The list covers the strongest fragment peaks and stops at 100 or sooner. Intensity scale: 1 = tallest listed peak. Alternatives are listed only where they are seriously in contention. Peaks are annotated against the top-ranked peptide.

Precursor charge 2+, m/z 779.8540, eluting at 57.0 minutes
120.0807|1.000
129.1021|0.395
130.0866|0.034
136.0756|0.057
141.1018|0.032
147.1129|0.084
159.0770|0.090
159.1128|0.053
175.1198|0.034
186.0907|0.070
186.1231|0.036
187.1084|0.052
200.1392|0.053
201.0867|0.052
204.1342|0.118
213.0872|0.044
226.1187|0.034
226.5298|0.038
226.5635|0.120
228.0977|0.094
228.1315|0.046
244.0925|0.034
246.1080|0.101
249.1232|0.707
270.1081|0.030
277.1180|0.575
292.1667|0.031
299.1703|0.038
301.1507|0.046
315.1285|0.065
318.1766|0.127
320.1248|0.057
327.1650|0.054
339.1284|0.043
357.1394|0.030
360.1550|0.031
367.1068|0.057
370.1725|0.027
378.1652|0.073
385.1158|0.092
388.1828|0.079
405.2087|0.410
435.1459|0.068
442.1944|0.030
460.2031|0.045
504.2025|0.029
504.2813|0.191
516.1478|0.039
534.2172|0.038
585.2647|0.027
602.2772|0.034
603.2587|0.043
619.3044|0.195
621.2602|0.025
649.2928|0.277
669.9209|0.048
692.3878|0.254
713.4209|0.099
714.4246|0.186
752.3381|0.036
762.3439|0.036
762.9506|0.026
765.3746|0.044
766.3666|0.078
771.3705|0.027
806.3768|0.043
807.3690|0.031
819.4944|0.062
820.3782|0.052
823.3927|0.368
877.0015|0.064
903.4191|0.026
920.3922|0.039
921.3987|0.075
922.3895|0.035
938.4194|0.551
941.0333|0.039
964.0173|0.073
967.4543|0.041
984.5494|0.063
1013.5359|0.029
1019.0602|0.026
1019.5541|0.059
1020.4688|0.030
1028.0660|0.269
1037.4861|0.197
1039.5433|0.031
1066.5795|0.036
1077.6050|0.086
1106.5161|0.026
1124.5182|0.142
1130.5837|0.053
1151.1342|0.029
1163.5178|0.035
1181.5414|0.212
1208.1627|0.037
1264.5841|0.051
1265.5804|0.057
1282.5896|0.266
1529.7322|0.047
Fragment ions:
mz,ion
147.1129,y_1
204.1342,y_2
318.1766,y_3
405.2087,y_4
504.2813,y_5
619.3044,y_6
766.3666,y_7
823.3927,y_8
938.4194,y_9
1037.4861,y_10
1124.5182,y_11
1181.5414,y_12
1282.5896,y_13
277.1180,b_2
378.1652,b_3
129.1021,y_1-18
130.0866,y_1-17
186.1231,y_2-18
187.1084,y_2-17
301.1507,y_3-17
388.1828,y_4-17
602.2772,y_6-17
921.3987,y_9-17
1020.4688,y_10-17
1106.5161,y_11-18
1264.5841,y_13-18
360.1550,b_3-18
922.3895,b_9-18
249.1232,a_2
159.0770,internal TG
228.0977,internal TGS-18
246.1080,internal TGS
320.1248,internal DGF
120.0807,immonium F
1265.5804,y_13-18 13C
Sequence: FETGSVDGFDVSNGK
Match probability: 99%
Mods: none
Calculated monoisotopic mass: 1557.6947 Da
Intensity explained: 64%
From protein: Dipeptidyl aminopeptidase/acylaminoacyl peptidase (Ferpe_1527, H9UDK2)
Precursor neutral mass: 1557.693 Da
Peptide ends: one end was not made by the enzyme

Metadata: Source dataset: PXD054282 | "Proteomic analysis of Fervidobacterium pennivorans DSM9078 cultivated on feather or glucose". Sample from Fervidobacterium pennivorans DSM 9078. The sample: strain: DSM 9078; genome: CP003260. Proteins were cut into peptides with trypsin. Measured on Orbitrap Exploris 480.